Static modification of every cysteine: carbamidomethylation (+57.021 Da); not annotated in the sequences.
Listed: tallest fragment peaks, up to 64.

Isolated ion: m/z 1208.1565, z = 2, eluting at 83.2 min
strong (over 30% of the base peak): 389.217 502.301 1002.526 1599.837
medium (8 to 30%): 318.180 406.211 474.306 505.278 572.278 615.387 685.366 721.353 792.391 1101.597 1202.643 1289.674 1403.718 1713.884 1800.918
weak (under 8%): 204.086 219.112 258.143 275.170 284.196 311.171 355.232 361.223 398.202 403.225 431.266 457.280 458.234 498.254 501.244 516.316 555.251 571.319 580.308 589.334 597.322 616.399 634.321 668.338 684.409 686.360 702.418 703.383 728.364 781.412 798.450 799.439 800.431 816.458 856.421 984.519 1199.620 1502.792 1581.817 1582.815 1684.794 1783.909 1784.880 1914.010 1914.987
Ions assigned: y2 +QK (275.170), y3 +M (406.211), y4 +V (505.278), y5 +E (634.321), y6 +S (721.353), y7 +A (792.391), y9 +PI (1002.526), y10 +V (1101.597), y11 +T (1202.643), y12 +S (1289.674), y13 +N (1403.718), y14 +V (1502.792), y15 +P (1599.837), y16 +N (1713.884), y17 +S (1800.918), y18 +I (1914.010), b2 +AF (219.112), b3 +V (318.180), b4 +A (389.217), b5 +I (502.301), b6 +I (615.387), b7 +S (702.418), b8 +N (816.458), y2-17 (258.143), y9-18 (984.519), y15-18 (1581.817), y15-17 (1582.815), b7-18 (684.409), b8-18 (798.450), b8-17 (799.439), a4 (361.223), a5 (474.306), int VAI (284.196), int NPV (311.171), int SNPV (398.202), int FVAI (431.266), int PIASE (498.254), int PIASEV (597.322)
Possible identities:
* AFVAIISNPVNSTVPIASEVMQK 99%
Modifications: none | Chemical formula: C108H179N27O33S | Error: +4.4 ppm | Matched intensity: 80% | Protein match: Malate dehydrogenase (A0A7M7Q803) | Protein positions: 138-160 | Taxon: Nasonia vitripennis | Observed mass: 2414.298 Da | Residues the ladder does not order: A1-F2, P15-I16, Q22-K23

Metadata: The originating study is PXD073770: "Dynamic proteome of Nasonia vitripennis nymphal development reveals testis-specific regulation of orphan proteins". The biological source of the sample is Nasonia vitripennis. The sample was digested using trypsin. For these measurements the instrument was Q Exactive HF.